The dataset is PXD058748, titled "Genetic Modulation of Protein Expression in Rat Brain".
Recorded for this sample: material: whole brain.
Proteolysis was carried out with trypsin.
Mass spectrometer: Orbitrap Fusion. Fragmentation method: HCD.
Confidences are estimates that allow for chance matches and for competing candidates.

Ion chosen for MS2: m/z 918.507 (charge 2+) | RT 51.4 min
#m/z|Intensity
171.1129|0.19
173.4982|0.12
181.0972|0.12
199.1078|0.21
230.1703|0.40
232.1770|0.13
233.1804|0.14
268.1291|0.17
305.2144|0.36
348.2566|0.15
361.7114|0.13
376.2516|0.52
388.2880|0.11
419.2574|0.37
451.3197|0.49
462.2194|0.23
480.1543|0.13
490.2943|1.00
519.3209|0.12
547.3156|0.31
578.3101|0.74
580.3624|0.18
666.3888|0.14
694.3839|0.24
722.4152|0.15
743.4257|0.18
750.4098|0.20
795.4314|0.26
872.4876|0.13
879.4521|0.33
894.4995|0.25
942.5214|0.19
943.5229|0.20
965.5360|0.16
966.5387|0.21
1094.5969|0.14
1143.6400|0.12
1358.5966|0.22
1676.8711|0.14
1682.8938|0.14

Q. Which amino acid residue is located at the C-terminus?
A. Lysine, written K.

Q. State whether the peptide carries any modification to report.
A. Yes, as follows: a TMTpro tag on the N-terminus and a TMTpro tag on K10.

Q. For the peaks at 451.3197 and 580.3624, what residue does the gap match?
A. With a residue mass of 129.0426, glutamate (E) matches the gap of 129.0427.

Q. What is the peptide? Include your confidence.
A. [TMTpro]-NQFTVAQYEK[TMTpro]
P(correct): 99%

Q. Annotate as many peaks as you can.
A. 305.2144 cleaved tag, 419.2574 b_1+, 451.3197 y_1+, 519.3209 a_2+, 547.3156 b_2+, 580.3624 y_2+, 666.3888 a_3+, 694.3839 b_3+, 743.4257 y_3+, 795.4314 b_4+, 894.4995 b_5+, 942.5214 y_5+, 943.5229 y_5+ isotope, 965.5360 b_6+